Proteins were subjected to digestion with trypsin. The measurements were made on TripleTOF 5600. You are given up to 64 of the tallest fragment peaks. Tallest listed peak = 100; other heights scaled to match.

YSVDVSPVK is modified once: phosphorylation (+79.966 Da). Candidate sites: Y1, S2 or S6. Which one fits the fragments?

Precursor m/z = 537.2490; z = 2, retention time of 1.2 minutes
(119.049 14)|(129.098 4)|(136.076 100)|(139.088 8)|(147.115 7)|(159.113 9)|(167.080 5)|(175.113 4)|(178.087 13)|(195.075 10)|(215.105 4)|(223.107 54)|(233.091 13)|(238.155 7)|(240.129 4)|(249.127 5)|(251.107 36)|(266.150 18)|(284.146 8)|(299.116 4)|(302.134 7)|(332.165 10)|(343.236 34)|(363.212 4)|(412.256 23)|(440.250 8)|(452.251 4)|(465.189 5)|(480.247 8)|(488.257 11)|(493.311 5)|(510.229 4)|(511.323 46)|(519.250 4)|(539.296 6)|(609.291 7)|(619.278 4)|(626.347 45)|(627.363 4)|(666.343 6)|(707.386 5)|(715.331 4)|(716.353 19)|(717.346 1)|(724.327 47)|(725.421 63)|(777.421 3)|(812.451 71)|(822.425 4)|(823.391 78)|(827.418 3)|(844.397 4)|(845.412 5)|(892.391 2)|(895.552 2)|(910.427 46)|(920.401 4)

Localization to S6 is in line with b(2) at 251.107, y(6) at 724.327 and y(7) at 823.391; localization to S2 is not. Compatible with y(6) at 724.327, y(7) at 823.391 and y(8) at 910.427: S6. Not compatible: Y1. The modification is placed on S6, which gives YSVDVS[Phospho]PVK.

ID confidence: 99%
Matched peaks:
* 136.076 = immonium Y
* 823.391 = y(7)
* 812.451 = y(8)-H3PO4
* 725.421 = y(7)-H3PO4
* 223.107 = a(2)
* 724.327 = y(6)
* 910.427 = y(8)
* 511.323 = y(5)-H3PO4
* 626.347 = y(6)-H3PO4
* 251.107 = b(2)
* 343.236 = y(3)
* 412.256 = y(4)-H3PO4
* 233.091 = b(2)-H2O
* 488.257 = parent-H3PO4++
* 332.165 = b(3)-H2O
* 609.291 = y(5)
* 147.115 = y(1)
* 302.134 = int(SVD)
* 465.189 = b(4)
* 510.229 = y(4)
* 363.212 = y(7)-H3PO4++